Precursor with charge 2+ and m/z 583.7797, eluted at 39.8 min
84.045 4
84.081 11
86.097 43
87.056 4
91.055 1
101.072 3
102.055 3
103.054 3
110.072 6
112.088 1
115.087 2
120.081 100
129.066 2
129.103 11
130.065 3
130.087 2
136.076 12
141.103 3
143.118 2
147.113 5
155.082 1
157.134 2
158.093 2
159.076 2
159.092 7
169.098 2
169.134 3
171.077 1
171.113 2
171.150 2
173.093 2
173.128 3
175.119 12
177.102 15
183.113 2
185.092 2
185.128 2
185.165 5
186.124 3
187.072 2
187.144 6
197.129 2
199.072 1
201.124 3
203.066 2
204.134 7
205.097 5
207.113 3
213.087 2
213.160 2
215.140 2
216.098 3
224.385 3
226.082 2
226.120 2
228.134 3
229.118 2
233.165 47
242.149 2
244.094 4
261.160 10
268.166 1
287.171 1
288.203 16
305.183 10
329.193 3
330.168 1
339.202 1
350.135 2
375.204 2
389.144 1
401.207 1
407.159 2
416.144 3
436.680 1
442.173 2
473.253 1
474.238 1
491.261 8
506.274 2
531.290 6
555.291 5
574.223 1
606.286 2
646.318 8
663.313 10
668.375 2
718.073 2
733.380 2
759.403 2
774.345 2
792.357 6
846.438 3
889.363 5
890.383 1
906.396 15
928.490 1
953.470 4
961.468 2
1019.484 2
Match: FLNEGDWTGK
ID confidence: near certain, 99%
Modified residues: none
Formula: C53H75N13O17
Mass error: +3.8 ppm
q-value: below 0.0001
Organism: Streptomyces peucetius
Stretches of unproven order: none
Fragment ions:
84.045 immonium E-H2O
84.081 immonium K-NH3
86.097 immonium L/I
87.056 immonium N
102.055 immonium E
120.081 immonium F
129.103 y1-H2O
130.087 y1-NH3
147.113 y1
159.076 internal TG
159.092 immonium W
186.124 y2-H2O
187.072 internal EG
204.134 y2
216.098 internal NE-CO
226.082 internal NE-H2O
228.134 internal LN
233.165 a2
244.094 internal NE
261.160 b2
287.171 y3-H2O
305.183 y3
375.204 b3
416.144 internal NEGD
473.253 y4-H2O
474.238 y4-NH3
491.261 y4
606.286 y5
663.313 y6
774.345 y7-H2O
792.357 y7
889.363 y8-NH3
906.396 y8
1019.484 y9

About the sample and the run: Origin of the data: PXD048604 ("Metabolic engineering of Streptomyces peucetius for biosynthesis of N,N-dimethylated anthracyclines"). Sample species: Streptomyces peucetius subsp. caesius. The digestion used trypsin. Data were collected with HCD fragmentation on Q Exactive HF.